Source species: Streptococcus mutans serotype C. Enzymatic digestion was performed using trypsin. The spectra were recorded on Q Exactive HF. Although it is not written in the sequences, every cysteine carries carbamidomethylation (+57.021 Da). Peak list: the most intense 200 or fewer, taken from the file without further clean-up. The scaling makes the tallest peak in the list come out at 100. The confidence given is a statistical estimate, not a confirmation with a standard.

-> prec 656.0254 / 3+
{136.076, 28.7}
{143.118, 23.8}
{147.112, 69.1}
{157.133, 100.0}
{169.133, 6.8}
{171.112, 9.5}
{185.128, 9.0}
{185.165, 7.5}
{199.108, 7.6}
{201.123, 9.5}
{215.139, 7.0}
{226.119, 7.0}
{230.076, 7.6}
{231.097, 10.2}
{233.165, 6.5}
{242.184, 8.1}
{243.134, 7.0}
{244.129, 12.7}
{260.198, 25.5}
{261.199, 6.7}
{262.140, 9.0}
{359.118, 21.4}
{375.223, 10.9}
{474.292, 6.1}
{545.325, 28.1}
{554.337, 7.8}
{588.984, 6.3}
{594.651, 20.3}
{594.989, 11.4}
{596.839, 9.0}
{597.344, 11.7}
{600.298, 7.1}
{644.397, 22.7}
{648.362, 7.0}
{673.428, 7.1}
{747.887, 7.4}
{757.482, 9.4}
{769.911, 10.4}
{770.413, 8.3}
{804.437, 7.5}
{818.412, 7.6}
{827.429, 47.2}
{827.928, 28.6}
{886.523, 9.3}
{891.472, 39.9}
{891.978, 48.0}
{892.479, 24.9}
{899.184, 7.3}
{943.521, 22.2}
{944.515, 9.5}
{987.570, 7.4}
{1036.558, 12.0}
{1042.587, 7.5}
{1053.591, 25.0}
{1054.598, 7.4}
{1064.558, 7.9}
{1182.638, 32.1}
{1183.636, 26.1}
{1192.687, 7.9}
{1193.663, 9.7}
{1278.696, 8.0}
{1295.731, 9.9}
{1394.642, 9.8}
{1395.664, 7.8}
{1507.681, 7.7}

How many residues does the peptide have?
It contains 16 residues.

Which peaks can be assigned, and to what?
y1 +K = 147.112 | y2 +L = 260.198 | y4 +FF = 554.337 | y8 = 1053.591 | y9 +E = 1182.638 | y10 +I = 1295.731 | y10 2+ = 648.362 | y12 2+ +NE = 769.911 | y13 2+ +D = 827.429 | y14 2+ +K = 891.472 | y14 3+ = 594.651 | b2 +AI = 185.128 | y2-H2O = 242.184 | y10-NH3 = 1278.696 | y13-H2O 2+ = 818.412 | a2 = 157.133 | TI internal = 215.139 | DN internal = 230.076 | ET internal = 231.097 | EI internal = 243.134 | KD internal = 244.129 | DNE internal = 359.118 | y2 13C = 261.199 | y14 3+ 13C = 594.989 | y12 2+ 13C = 770.413 | y13 2+ 13C = 827.928 | y14 2+ 13C = 891.978 | y14 2+ 13C2 = 892.479 | y8 13C = 1054.598 | y9 13C = 1183.636

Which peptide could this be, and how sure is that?
AIKDNEIETIREFFLK, 99%